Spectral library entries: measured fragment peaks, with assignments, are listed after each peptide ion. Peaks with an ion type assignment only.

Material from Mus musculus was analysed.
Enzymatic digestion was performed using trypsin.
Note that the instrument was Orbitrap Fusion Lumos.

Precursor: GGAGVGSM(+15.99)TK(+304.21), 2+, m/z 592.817
[942.523] 2 = y6,
[935.541] 2 = y7-CH4SO,
[878.528] 4 = y6-CH4SO,
[843.455] 37 = y5,
[825.445] 9 = y5-H2O,
[786.433] 13 = y4,
[779.457] 100 = y5-CH4SO,
[722.436] 30 = y4-CH4SO,
[699.403] 13 = y3,
[635.404] 33 = y3-CH4SO,
[552.367] 94 = y2,
[535.342] 4 = y2-NH3,
[534.357] 16 = y2-H2O,
[468.220] 5 = b7-H2O,
[451.320] 85 = y1,
[413.226] 10 = y5-H2O++,
[381.188] 7 = b6-H2O,
[305.214] 22 = whole tag,
[244.129] 2 = int(VGS),
[243.108] 75 = b4,
[228.134] 2 = int(AGV),
[226.118] 7 = int(VGS-H2O),
[225.098] 3 = b4-H2O,
[215.114] 31 = a4,
[214.118] 4 = int(GVG),
[186.087] 21 = b3,
[168.077] 4 = b3-H2O,
[158.092] 2 = a3,
[115.050] 3 = b2
Probability: 99%

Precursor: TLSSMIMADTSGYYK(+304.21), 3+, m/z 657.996
[1137.573] 2 = y7,
[1022.546] 2 = y6,
[921.497] 5 = y5,
[834.466] 14 = y4,
[777.444] 8 = y3,
[746.355] 2 = b7-H2O,
[633.324] 4 = b6,
[615.316] 7 = b6-H2O,
[614.382] 66 = y2,
[520.243] 4 = b5,
[502.232] 7 = b5-H2O,
[451.319] 100 = y1,
[419.195] 5 = int(LSSM),
[371.192] 3 = b4-H2O,
[332.163] 3 = int(SMI),
[318.112] 3 = int(MAD),
[308.124] 2 = int(SGY),
[307.695] 4 = y2++,
[306.111] 5 = int(SSM),
[305.214] 10 = whole tag,
[302.171] 2 = b3,
[288.119] 3 = int(ADT),
[288.101] 8 = int(SSM-H2O),
[245.132] 5 = int(MI),
[219.079] 3 = int(SM),
[217.137] 5 = int(MI-CO),
[217.082] 2 = int(DT),
[215.139] 14 = b2,
[203.085] 2 = int(MA),
[201.123] 2 = int(LS),
[199.071] 2 = int(DT-H2O),
[197.128] 2 = b2-H2O,
[189.087] 2 = int(TS),
[187.144] 46 = a2,
[187.071] 2 = int(AD),
[171.076] 2 = int(TS-H2O),
[136.076] 83 = imm Y
Probability: 99%

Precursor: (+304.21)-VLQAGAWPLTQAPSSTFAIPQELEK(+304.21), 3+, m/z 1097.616
[1047.598] 89 = y6,
[1030.599] 79 = b7,
[1002.604] 21 = a7,
[844.520] 98 = b6,
[822.488] 12 = y4,
[816.526] 14 = a6,
[773.483] 31 = b5,
[716.462] 18 = b4,
[693.445] 18 = y3,
[645.424] 20 = b3,
[580.362] 17 = y2,
[517.366] 22 = b2,
[451.319] 100 = y1,
[404.282] 41 = b1,
[376.287] 14 = a1,
[305.214] 45 = whole tag,
[159.091] 24 = imm W,
[120.080] 16 = imm F
Probability: 99%

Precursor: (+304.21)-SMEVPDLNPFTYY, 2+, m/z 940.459
[1190.601] 25 = b8,
[1172.583] 2 = b8-H2O,
[1162.605] 3 = a8,
[1076.559] 11 = b7,
[963.475] 37 = b6,
[751.396] 100 = b4,
[733.384] 2 = b4-H2O,
[723.401] 19 = a4,
[690.312] 1 = y5,
[672.303] 2 = y5-H2O,
[652.328] 79 = b3,
[624.333] 9 = a3,
[537.265] 1 = int(PDLNP),
[523.286] 10 = b2,
[505.275] 2 = b2-H2O,
[495.291] 2 = a2,
[440.213] 15 = int(PDLN),
[392.246] 9 = b1,
[359.171] 2 = int(NPF),
[346.175] 12 = int(PFT),
[345.144] 6 = y2,
[328.165] 29 = int(PFT-H2O),
[326.170] 6 = int(EVP),
[305.214] 5 = whole tag,
[265.117] 5 = int(TY),
[249.123] 3 = int(FT),
[247.107] 1 = int(TY-H2O),
[245.128] 16 = int(PF),
[237.123] 13 = int(TY-CO),
[231.112] 2 = int(FT-H2O),
[229.117] 1 = int(EV),
[228.134] 2 = int(LN),
[221.128] 2 = int(FT-CO),
[217.133] 20 = int(PF-CO),
[213.086] 15 = int(PD),
[212.102] 3 = int(NP),
[201.123] 1 = int(EV-CO),
[197.128] 3 = int(VP),
[185.092] 3 = int(PD-CO),
[182.081] 1 = y1,
[169.133] 2 = int(VP-CO),
[136.075] 16 = imm Y,
[120.080] 8 = imm F
Probability: 99%